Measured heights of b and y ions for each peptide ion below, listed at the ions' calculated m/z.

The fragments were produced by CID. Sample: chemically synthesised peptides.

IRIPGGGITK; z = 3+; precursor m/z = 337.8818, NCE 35
- 147.113|500 <y1>
- 181.126|600 <y3 2+>
- 192.142|300 <b3 2+>
- 209.637|1000 <y4 2+>
- 238.147|3401 <y5 2+>
- 240.668|1600 <b4 2+>
- 248.160|3401 <y2>
- 269.179|4399 <b5 2+>
- 270.192|2500 <b2>
- 297.690|2900 <b6 2+>
- 315.184|8100 <y7 2+>
- 326.200|2500 <b7 2+>
- 361.245|2099 <y3>
- 371.727|1899 <y8 2+>
- 383.277|9999 <b3>
- 418.266|1999 <y4>
- 433.266|1100 <b9 2+>
- 449.777|8700 <y9 2+>
- 475.287|3899 <y5>
- 532.309|5200 <y6>
- 537.351|2800 <b5>
- 594.372|900 <b6>
- 629.362|600 <y7>
- 651.394|1100 <b7>

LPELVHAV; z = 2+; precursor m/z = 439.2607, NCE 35
- 189.123|300 <y2>
- 211.144|500 <b2>
- 326.182|500 <y3>
- 340.187|400 <b3>
- 345.203|900 <b6 2+>
- 380.721|1600 <b7 2+>
- 382.719|9999 <y7 2+>
- 425.251|500 <y4>
- 453.271|100 <b4>
- 538.335|500 <y5>
- 552.339|200 <b5>
- 667.377|1600 <y6>
- 689.398|500 <b6>
- 764.430|900 <y7>

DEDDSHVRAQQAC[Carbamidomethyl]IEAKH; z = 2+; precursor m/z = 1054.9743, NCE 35
- 355.209|357 <y3>
- 484.251|357 <y4>
- 562.163|119 <b5>
- 577.247|119 <b10 2+>
- 578.282|238 <y10 2+>
- 597.336|357 <y5>
- 641.276|1071 <b11 2+>
- 656.333|595 <y11 2+>
- 676.795|952 <b12 2+>
- 699.222|952 <b6>
- 757.366|1666 <y6>
- 774.397|595 <y13 2+>
- 798.290|1786 <b7>
- 813.352|1786 <b14 2+>
- 817.913|3808 <y14 2+>
- 828.403|952 <y7>
- 875.426|3571 <y15 2+>
- 877.874|4760 <b15 2+>
- 913.392|6664 <b16 2+>
- 932.940|714 <y16 2+>
- 954.391|1071 <b8>
- 956.462|357 <y8>
- 977.440|9999 <b17 2+>
- 997.461|4047 <y17 2+>
- 1025.428|595 <b9>
- 1084.520|238 <y9>
- 1153.487|1428 <b10>
- 1155.557|357 <y10>
- 1281.545|2380 <b11>
- 1311.659|1071 <y11>
- 1352.583|1786 <b12>
- 1512.613|357 <b13>
- 1625.697|952 <b14>
- 1754.740|1786 <b15>
- 1825.777|595 <b16>
- 1953.872|952 <b17>